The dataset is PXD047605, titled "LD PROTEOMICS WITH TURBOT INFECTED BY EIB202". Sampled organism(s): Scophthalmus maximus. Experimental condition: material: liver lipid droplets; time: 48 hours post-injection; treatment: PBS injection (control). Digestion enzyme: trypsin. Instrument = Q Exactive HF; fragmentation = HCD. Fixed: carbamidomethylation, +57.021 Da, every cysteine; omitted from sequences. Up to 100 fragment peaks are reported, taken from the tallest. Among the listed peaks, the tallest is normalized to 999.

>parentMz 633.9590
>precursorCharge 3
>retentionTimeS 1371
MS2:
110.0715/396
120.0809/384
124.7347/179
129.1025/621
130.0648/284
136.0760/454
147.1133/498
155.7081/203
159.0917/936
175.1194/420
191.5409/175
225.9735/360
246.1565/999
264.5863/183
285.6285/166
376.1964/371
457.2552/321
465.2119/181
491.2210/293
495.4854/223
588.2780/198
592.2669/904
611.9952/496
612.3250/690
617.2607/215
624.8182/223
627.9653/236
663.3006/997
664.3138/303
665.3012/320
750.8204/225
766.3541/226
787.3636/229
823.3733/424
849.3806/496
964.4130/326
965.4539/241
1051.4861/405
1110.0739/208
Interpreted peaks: y1 175.1194, y3 376.1964, y4 491.2210, y5 592.2669, y6 663.3006, y7 849.3806, y8 964.4130, b6 665.3012, b7 766.3541, b8 823.3733, b10 1051.4861, prec-H2O³⁺ 627.9653, imm(H) 110.0715, imm(W) 159.0917
Candidates:
- EHNGQVTGIDWATDSNR 0.99
Molecular formula: C78H118N26O30
Mass error: +2.3 ppm
Intensity explained: 45%
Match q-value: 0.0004
Residues the ladder does not order: E1-V6, S15-N16